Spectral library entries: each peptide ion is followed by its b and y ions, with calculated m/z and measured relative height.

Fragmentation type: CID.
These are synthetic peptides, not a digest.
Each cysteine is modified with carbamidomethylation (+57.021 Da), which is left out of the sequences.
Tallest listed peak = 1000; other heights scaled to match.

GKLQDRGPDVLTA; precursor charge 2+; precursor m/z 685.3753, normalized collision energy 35
- Mz 403.26 | intensity 20 | assignment y4
- Mz 427.27 | intensity 10 | assignment b4
- Mz 484.25 | intensity 110 | assignment b9^2+
- Mz 518.28 | intensity 10 | assignment y5
- Mz 533.79 | intensity 200 | assignment b10^2+
- Mz 542.29 | intensity 80 | assignment b5
- Mz 590.33 | intensity 1000 | assignment b11^2+
- Mz 592.82 | intensity 20 | assignment y11^2+
- Mz 615.33 | intensity 20 | assignment y6
- Mz 640.85 | intensity 740 | assignment b12^2+
- Mz 656.86 | intensity 40 | assignment y12^2+
- Mz 698.39 | intensity 40 | assignment b6
- Mz 755.42 | intensity 30 | assignment b7
- Mz 828.46 | intensity 120 | assignment y8
- Mz 943.48 | intensity 40 | assignment y9
- Mz 967.50 | intensity 160 | assignment b9
- Mz 1066.56 | intensity 100 | assignment b10
- Mz 1071.54 | intensity 50 | assignment y10
- Mz 1179.65 | intensity 50 | assignment b11
- Mz 1184.63 | intensity 60 | assignment y11

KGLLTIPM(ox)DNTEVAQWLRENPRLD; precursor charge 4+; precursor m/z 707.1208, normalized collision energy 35
- Mz 412.29 | intensity 49 | assignment b4
- Mz 435.76 | intensity 49 | assignment b8^2+
- Mz 450.24 | intensity 73 | assignment y7^2+
- Mz 500.28 | intensity 73 | assignment y4
- Mz 506.78 | intensity 73 | assignment y8^2+
- Mz 513.34 | intensity 98 | assignment b5
- Mz 550.29 | intensity 122 | assignment b10^2+
- Mz 576.30 | intensity 73 | assignment y14^3+
- Mz 599.82 | intensity 73 | assignment y9^2+
- Mz 600.82 | intensity 219 | assignment b11^2+
- Mz 614.33 | intensity 49 | assignment y5
- Mz 626.42 | intensity 1000 | assignment b6
- Mz 663.85 | intensity 73 | assignment y10^2+
- Mz 665.34 | intensity 195 | assignment b12^2+
- Mz 695.04 | intensity 49 | assignment b18^3+
- Mz 699.37 | intensity 146 | assignment y11^2+
- Mz 748.90 | intensity 805 | assignment y12^2+
- Mz 750.39 | intensity 219 | assignment b14^2+
- Mz 771.71 | intensity 49 | assignment y19^3+
- Mz 776.07 | intensity 49 | assignment b20^3+
- Mz 805.40 | intensity 49 | assignment y20^3+
- Mz 813.42 | intensity 610 | assignment y13^2+
- Mz 814.42 | intensity 219 | assignment b15^2+
- Mz 863.95 | intensity 415 | assignment y14^2+
- Mz 870.51 | intensity 49 | assignment b8
- Mz 920.97 | intensity 73 | assignment y15^2+
- Mz 964.00 | intensity 24 | assignment b17^2+
- Mz 978.48 | intensity 98 | assignment y16^2+
- Mz 985.54 | intensity 49 | assignment b9
- Mz 1099.58 | intensity 73 | assignment b10
- Mz 1100.53 | intensity 98 | assignment y18^2+

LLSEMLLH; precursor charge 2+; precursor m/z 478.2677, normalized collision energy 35
- Mz 156.08 | intensity 20 | assignment y1
- Mz 227.18 | intensity 310 | assignment b2
- Mz 269.16 | intensity 20 | assignment y2
- Mz 314.21 | intensity 30 | assignment b3
- Mz 365.18 | intensity 40 | assignment y6^2+
- Mz 382.24 | intensity 30 | assignment y3
- Mz 421.73 | intensity 30 | assignment y7^2+
- Mz 443.25 | intensity 30 | assignment b4
- Mz 513.29 | intensity 60 | assignment y4
- Mz 574.29 | intensity 20 | assignment b5
- Mz 642.33 | intensity 50 | assignment y5
- Mz 687.37 | intensity 20 | assignment b6
- Mz 729.36 | intensity 1000 | assignment y6
- Mz 800.46 | intensity 10 | assignment b7
- Mz 842.44 | intensity 40 | assignment y7

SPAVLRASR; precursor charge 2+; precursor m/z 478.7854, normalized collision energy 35
- Mz 175.12 | intensity 750 | assignment y1
- Mz 185.09 | intensity 471 | assignment b2
- Mz 245.15 | intensity 59 | assignment y4^2+
- Mz 256.13 | intensity 1000 | assignment b3
- Mz 262.15 | intensity 162 | assignment y2
- Mz 301.69 | intensity 59 | assignment y5^2+
- Mz 312.70 | intensity 59 | assignment b6^2+
- Mz 333.19 | intensity 559 | assignment y3
- Mz 348.21 | intensity 29 | assignment b7^2+
- Mz 351.22 | intensity 206 | assignment y6^2+
- Mz 355.20 | intensity 427 | assignment b4
- Mz 386.74 | intensity 529 | assignment y7^2+
- Mz 391.73 | intensity 103 | assignment b8^2+
- Mz 435.27 | intensity 868 | assignment y8^2+
- Mz 468.28 | intensity 177 | assignment b5
- Mz 489.29 | intensity 103 | assignment y4
- Mz 602.37 | intensity 338 | assignment y5
- Mz 624.38 | intensity 309 | assignment b6
- Mz 695.42 | intensity 147 | assignment b7
- Mz 701.44 | intensity 191 | assignment y6
- Mz 772.48 | intensity 132 | assignment y7
- Mz 782.45 | intensity 794 | assignment b8